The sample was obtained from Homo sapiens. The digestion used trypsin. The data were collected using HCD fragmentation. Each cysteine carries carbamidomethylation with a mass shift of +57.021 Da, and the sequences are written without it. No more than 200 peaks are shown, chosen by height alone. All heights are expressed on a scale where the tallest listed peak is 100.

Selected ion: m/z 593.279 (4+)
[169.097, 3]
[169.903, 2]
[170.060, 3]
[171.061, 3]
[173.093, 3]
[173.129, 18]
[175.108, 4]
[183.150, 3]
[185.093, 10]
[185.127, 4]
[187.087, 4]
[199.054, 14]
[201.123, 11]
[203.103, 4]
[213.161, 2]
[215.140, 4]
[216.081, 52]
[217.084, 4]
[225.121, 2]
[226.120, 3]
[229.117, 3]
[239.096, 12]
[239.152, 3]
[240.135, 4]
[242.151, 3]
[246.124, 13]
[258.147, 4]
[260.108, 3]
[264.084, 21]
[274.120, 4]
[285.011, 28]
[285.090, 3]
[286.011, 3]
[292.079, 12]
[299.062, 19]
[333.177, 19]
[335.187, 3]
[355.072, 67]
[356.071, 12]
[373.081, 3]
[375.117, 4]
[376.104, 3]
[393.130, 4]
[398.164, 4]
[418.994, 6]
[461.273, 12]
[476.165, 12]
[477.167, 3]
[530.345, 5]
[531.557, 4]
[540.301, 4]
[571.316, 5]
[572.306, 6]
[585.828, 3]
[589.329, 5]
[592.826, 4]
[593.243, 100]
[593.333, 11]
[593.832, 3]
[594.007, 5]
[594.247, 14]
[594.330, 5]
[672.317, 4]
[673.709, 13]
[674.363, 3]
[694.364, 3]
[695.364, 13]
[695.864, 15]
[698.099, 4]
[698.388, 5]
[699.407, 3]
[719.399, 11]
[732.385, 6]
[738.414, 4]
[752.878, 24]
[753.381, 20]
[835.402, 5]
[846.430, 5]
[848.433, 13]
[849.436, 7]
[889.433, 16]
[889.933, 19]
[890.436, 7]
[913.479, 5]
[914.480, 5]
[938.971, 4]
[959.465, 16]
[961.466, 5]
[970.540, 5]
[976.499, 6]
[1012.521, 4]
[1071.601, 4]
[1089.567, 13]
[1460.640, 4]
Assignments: y2-H2O at 258.147, a2 at 264.084, b2 at 292.079, y3 at 333.177, b3-H2O at 375.117, b3 at 393.130, y4 at 461.273, b4-H2O at 476.165, b4-H2O+i at 477.167, y5-H2O at 571.316, y5-NH3 at 572.306, y5 at 589.329, y12(2+) at 695.364, y12(2+)+i at 695.864, y13(2+) at 752.878, y13(2+)+i at 753.381, y7 at 848.433, y7+i at 849.436, y15(2+) at 889.433, y15(2+)+i at 889.933, y15(2+)+2i at 890.436, y16(2+) at 938.971, y8-NH3 at 959.465, y8 at 976.499, y9 at 1089.567
Candidate sequences: {"CMTTVSWDGDKLQCVQKGEK": "firm"}
Formula: C98H160N28O34S3
Theoretical neutral mass: 2369.0814 Da
Explained intensity: 32%